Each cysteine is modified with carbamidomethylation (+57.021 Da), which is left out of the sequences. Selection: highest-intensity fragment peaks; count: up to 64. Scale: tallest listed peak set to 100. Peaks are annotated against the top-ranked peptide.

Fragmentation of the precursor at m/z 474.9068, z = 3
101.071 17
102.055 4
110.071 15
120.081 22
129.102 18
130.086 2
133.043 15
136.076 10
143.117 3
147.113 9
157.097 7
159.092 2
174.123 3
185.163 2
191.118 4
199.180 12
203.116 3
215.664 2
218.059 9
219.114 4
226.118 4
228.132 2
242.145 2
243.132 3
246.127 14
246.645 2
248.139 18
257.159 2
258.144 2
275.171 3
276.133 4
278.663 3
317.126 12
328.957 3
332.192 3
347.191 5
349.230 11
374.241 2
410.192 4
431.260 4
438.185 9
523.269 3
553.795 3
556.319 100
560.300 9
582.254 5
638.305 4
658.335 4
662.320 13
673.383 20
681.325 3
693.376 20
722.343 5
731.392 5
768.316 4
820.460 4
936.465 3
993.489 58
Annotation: 556.319: y5; 278.663: y5++; 693.376: y6 +H; 347.191: y6++; 993.489: y9 +GGW; 553.795: y10++ +I; 662.320: y12++ +GC; 157.097: b2 +VG; 317.126: b3 +C; 257.159: y2-NH3; 129.102: a2; 218.059: internal GC; 228.132: internal IGG; 438.185: internal GGWH; 110.071: Imm-H; 133.043: Imm-C(cam); 159.092: Imm-W
ID: VGCIGGWHPANVR [secure, 99%]
PTMs: only the fixed ones
Elemental formula: C62H95N21O16S
Bond coverage: 6 of 12
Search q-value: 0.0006
Precursor neutral mass: 1421.699 Da
Stretches of unproven order: G5-W7, P9-R13

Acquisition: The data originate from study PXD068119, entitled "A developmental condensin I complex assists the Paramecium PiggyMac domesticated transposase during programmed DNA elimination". Organism(s): Paramecium tetraurelia. Enzyme: trypsin. Spectra from timsTOF Pro 2.